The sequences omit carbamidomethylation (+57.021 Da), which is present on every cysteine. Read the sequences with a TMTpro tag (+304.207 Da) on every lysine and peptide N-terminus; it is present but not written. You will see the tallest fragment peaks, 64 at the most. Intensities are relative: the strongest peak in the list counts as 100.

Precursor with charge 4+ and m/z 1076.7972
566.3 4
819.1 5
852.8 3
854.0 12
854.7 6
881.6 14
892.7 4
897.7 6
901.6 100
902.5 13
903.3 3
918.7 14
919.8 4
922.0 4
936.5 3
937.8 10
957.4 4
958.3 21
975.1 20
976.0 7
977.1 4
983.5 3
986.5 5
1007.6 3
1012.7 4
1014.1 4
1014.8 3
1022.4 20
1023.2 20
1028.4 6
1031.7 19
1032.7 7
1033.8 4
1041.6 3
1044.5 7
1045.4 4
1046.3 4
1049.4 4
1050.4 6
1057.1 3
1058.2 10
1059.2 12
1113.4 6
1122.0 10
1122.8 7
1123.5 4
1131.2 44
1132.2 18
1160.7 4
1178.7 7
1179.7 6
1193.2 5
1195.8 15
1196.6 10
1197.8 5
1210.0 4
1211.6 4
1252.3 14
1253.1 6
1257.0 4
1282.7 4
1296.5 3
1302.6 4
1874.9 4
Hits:
- EPWECEEEELAEILQAELPDADKYEIN(deam)K, probability 85%
- other, probability 15%
Modified residues: deamidation on N27 | Formula: C172[13C]21H298N36[15N]6O65S | Mass error: +1.1 ppm | Bond coverage: 9 of 27 | Protein match: Rod cGMP-specific 3',5'-cyclic phosphodiesterase subunit alpha (PDE6A, P16499) | Order taken from the database: E1-A11, P19-I26, N27-K28
Peak annotations: 566.3 [y2] | 901.6 [y10++] | 958.3 [y11++] | 1058.2 [y13++] | 1178.7 [y15++] | 854.0 [b11++] | 918.7 [b12++] | 975.1 [b13++] | 1031.7 [b14++] | 1131.2 [b16++] | 1195.8 [b17++] | 1252.3 [b18++] | 1022.4 [b14-H2O++ or y12++] | 1122.0 [y14++ or b16-H2O++]

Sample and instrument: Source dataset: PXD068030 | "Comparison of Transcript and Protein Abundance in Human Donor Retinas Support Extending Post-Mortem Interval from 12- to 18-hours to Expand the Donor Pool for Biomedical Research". The sample was obtained from Homo sapiens. The sample: material: retina (macular punch inferior to fovea); mixed in multiplex: post-mortem interval 12 h and 18 h, 7 donors; fraction: high pH fraction 21% acetonitrile. Cleaved with trypsin. The mass spectrometer used was Orbitrap Eclipse, with CID as the fragmentation method. Fragments were measured at unit resolution, so match them within 0.5 m/z.